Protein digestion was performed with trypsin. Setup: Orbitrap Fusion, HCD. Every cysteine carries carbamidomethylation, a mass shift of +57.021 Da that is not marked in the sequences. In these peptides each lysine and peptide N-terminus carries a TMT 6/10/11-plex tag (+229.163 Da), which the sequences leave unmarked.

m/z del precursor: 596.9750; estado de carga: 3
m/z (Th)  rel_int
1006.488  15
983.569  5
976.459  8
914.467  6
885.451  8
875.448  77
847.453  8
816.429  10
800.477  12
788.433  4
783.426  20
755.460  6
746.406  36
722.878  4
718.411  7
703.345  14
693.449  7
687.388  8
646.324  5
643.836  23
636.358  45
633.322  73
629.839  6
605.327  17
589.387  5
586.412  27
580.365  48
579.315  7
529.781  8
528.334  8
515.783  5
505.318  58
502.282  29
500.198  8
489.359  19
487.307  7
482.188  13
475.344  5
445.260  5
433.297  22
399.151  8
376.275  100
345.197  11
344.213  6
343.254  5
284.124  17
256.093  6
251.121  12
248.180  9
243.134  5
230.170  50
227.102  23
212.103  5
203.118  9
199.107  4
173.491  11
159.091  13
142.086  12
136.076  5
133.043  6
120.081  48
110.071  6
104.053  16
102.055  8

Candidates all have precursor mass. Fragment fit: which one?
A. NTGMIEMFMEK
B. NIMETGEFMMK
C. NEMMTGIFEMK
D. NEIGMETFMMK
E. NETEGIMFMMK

The answer is A. The b and y ions that match come to 12 for A, 4 for B, 5 for C, 2 for D and 3 for E.

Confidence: very strong
Fragment assignments:
ion	m/z
immonium E	102.055
immonium M	104.053
immonium F	120.081
intact tag	230.170
IE internal	243.134
b1	344.213
y1	376.275
b2	445.260
y2-18	487.307
b3	502.282
y2	505.318
a4	605.327
b4	633.322
y3	636.358
a5	718.411
b5	746.406
y4	783.426
a6	847.453
b6	875.448
y5	914.467
b7	1006.488